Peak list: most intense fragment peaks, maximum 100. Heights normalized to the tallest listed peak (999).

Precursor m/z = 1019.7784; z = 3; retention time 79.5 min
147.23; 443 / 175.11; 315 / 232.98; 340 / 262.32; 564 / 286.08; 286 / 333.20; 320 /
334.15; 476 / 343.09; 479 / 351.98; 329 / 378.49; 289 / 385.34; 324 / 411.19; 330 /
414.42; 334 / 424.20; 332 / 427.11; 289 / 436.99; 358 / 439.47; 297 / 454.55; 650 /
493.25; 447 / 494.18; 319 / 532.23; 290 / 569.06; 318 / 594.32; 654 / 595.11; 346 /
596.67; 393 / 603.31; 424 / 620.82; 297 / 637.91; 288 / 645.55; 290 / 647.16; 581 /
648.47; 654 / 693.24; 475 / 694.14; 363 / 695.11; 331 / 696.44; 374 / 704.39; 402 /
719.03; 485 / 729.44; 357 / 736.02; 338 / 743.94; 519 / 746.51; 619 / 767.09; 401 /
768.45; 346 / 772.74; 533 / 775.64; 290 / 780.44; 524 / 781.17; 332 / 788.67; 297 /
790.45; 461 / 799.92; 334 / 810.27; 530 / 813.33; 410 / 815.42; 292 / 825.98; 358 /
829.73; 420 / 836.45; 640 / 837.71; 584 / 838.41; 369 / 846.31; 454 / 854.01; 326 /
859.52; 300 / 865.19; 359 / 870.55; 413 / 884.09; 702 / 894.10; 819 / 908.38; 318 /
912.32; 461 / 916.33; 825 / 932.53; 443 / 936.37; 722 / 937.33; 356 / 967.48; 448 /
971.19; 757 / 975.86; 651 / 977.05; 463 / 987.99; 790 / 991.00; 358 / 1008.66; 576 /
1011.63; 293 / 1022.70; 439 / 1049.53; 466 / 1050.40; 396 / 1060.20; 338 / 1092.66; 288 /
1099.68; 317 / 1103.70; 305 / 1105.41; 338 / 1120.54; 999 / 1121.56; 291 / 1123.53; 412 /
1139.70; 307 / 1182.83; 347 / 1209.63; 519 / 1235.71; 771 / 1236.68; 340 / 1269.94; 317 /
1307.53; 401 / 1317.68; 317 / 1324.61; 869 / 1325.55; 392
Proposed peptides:
* IFRDDEC(+57.02)LADNNNGVDSNNGGSVTC(+57.02)ADK	high, 99%
Modified residues: carbamidomethylation on C7 and carbamidomethylation on C25
Calculated monoisotopic mass: 3056.2836 Da
Intensity explained: 25%
Source protein: Inositol hexakisphosphate kinase 1 (KCS1, Q12494)
Residues: 60-87
Observed mass: 3056.313 Da
Residues the ladder does not order: I1-D4, D5-C7, N11-V15, S17-N18, N19-G21
Marked peaks:
* 147.23 = y1
* 262.32 = y2
* 333.20 = y3
* 493.25 = y4
* 532.23 = b4
* 594.32 = y5
* 693.24 = y6
* 780.44 = y7
* 912.32 = y18++
* 936.37 = b7
* 937.33 = b7 M+1
* 1008.66 = y10
* 1049.53 = b8
* 1092.66 = a9
* 1120.54 = b9
* 1121.56 = b9 M+1
* 1139.70 = b21++
* 1209.63 = y12
* 1235.71 = b10
* 1236.68 = b10 M+1
* 1324.61 = y13
* 1325.55 = y13 M+1

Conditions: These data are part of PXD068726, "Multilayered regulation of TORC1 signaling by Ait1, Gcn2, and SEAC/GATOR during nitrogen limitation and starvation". Origin (species): Saccharomyces cerevisiae. enzyme=trypsin. Mass spectrometer used: Orbitrap Fusion Lumos. The fragment scans are low resolution (about ±0.5 m/z).